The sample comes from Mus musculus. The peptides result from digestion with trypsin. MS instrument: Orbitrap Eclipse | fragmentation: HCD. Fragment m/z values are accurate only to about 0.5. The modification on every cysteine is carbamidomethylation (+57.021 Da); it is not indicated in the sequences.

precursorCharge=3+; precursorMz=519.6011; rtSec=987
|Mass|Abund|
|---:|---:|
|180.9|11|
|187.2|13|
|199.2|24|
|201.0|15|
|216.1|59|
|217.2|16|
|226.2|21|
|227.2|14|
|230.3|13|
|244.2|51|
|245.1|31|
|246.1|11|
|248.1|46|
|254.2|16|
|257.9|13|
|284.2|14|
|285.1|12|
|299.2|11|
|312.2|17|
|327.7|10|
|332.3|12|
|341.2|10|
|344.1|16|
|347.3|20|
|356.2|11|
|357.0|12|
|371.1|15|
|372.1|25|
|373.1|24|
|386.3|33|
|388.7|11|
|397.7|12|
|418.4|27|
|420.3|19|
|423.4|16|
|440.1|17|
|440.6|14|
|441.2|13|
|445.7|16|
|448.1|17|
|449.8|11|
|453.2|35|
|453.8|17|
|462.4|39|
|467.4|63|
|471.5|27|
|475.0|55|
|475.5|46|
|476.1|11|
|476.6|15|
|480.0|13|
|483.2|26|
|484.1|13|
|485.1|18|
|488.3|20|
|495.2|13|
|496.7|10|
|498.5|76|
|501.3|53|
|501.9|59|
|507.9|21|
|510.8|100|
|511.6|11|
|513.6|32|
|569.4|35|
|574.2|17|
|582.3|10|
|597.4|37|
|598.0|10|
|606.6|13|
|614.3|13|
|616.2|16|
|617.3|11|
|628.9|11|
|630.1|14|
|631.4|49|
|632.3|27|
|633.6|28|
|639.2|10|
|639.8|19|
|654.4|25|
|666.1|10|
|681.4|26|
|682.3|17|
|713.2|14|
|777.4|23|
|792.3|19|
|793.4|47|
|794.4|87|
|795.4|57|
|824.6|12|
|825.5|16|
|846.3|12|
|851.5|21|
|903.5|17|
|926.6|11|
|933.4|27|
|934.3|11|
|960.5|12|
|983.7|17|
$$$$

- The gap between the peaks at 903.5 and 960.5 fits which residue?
  The peaks are 57.0 apart, matching glycine (G) with residue mass 57.0.

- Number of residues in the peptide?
  Residue count: 19.

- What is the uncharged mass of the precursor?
  1555.781 Da; that is (m/z − 1.00728) times 3.

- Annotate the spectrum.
  - y4, 418.4
- y5 +G, 475.0
- y6 +V, 574.2
- y7 +G, 631.4
- y11, 903.5
- y12 +G, 960.5
- b6, 498.5
- b7 +V, 597.4
- b8 +G, 654.4
- b11 +GGG, 825.5
- b12 +T, 926.6
- b13 +G, 983.7
- precursor-H2O(3+), 513.6

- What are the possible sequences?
  1. RGAGVGVGGGGTGVGGGER | firm, 99%

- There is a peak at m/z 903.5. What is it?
  It is y11 at m/z 903.5: the last 11 residues (GGGTGVGGGER), charge 1+.